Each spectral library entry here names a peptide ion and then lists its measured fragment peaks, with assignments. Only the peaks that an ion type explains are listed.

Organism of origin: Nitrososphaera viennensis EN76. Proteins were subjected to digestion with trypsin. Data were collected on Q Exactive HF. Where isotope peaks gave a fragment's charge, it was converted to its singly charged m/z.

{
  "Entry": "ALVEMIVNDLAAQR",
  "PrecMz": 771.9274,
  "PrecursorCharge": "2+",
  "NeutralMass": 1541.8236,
  "peak_mz": [157.13, 175.12, 185.13, 201.12, 229.12, 261.09, 284.20, 360.16, 374.21, 385.25, 413.24, 445.25, 473.24, 526.27, 544.28, 558.34, 657.36, 673.36, 787.41, 869.44, 886.47, 999.56, 1130.60, 1259.64],
  "y": [186, 241, 484, 136, 217, 70, 201, 147, 164, 58, 183, 158, 68, 57, 155, 284, 83, 126, 649, 80, 1000, 646, 396, 376],
  "annotation": ["a2", "y1", "b2", "internal-VE-CO", "internal-VE", "internal-EM", "b3", "internal-VEM", "y3", "a4", "b4", "y4", "internal-LVEM", "b5-H2O", "b5", "y5", "b6", "y6", "y7", "y8-NH3", "y8", "y9", "y10", "y11"]
}
Certainty: 90%

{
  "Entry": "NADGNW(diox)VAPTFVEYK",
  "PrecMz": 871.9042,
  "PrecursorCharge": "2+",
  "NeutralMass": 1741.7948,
  "peak_mz": [129.10, 147.11, 158.09, 169.06, 186.09, 244.09, 283.10, 284.09, 287.10, 301.11, 310.18, 318.14, 346.18, 358.13, 421.21, 439.22, 445.24, 454.17, 455.15, 472.18, 538.29, 574.29, 627.31, 673.22, 685.35, 737.35, 789.32, 883.46, 936.48, 954.49, 1053.56, 1253.63, 1271.64, 1442.70],
  "y": [122, 100, 158, 66, 286, 43, 41, 59, 73, 69, 164, 89, 46, 89, 126, 120, 87, 46, 97, 90, 151, 218, 47, 52, 92, 94, 53, 930, 42, 1000, 522, 58, 63, 51],
  "annotation": ["y1-H2O", "y1", "a2", "b2-NH3", "b2", "internal-ADG", "b3-H2O", "b3-NH3", "internal-DGN", "b3", "y2", "internal-W(diox)V", "internal-PTF", "b4", "y3-H2O", "y3", "internal-PTFV", "b5-H2O", "b5-NH3", "b5", "y4", "internal-PTFVE", "y10-H2O 2+", "b6-NH3", "y5", "internal-PTFVEY", "b7", "y7", "y8-H2O", "y8", "y9", "y10-H2O", "y10", "y12"]
}
Certainty: 90%